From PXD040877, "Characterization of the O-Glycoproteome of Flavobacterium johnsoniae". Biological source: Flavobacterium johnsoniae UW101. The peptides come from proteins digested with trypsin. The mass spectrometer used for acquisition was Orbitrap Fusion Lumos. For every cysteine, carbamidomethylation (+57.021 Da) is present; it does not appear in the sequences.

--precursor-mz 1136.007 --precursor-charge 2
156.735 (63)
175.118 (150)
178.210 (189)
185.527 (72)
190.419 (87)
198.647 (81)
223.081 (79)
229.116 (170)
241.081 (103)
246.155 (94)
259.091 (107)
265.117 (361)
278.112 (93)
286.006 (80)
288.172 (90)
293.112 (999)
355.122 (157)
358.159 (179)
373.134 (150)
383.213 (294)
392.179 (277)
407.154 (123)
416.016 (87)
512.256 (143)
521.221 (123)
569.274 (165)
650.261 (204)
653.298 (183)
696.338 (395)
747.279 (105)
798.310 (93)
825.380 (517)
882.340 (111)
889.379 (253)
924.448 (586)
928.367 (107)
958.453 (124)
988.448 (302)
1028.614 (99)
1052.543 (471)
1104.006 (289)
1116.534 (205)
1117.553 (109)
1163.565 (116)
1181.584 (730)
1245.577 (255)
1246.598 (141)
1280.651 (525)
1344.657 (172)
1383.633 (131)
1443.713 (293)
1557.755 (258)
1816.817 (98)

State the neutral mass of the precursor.
Mass (neutral) 2269.999 Da, computed as (m/z − 1.00728) × 2.

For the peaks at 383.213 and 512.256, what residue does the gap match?
The observed gap, 129.043, agrees with the residue mass of glutamate (E), 129.043.

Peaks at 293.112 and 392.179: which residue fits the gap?
Difference 99.067, in line with valine (V) (residue mass 99.068).

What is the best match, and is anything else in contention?
YEVEENYVEKVETM[+15.9949]EHAR (confidence 99%)

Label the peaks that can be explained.
175.118 is y1 | 246.155 is y2 | 383.213 is y3 | 512.256 is y4 | 889.379 is y7 | 988.448 is y8 | 1116.534 is y9 | 1245.577 is y10 | 1344.657 is y11 | 293.112 is b2 | 392.179 is b3 | 521.221 is b4 | 650.261 is b5 | 696.338 is y6-CH4SO | 825.380 is y7-CH4SO | 924.448 is y8-CH4SO | 1052.543 is y9-CH4SO | 1181.584 is y10-CH4SO | 1280.651 is y11-CH4SO | 1443.713 is y12-CH4SO | 1557.755 is y13-CH4SO | 747.279 is b6-NH3 | 265.117 is a2 | 1104.006 is parent-CH4SO++ | 355.122 is internal EEN-H2O | 358.159 is internal EVE | 373.134 is internal EEN | 407.154 is internal ENY

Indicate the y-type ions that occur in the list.
y1, y2, y3, y4, y7, y8, y9, y10 and y11.

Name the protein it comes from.
Cell division protein FtsA (ftsA, A5FIX0), residues 417 to 434.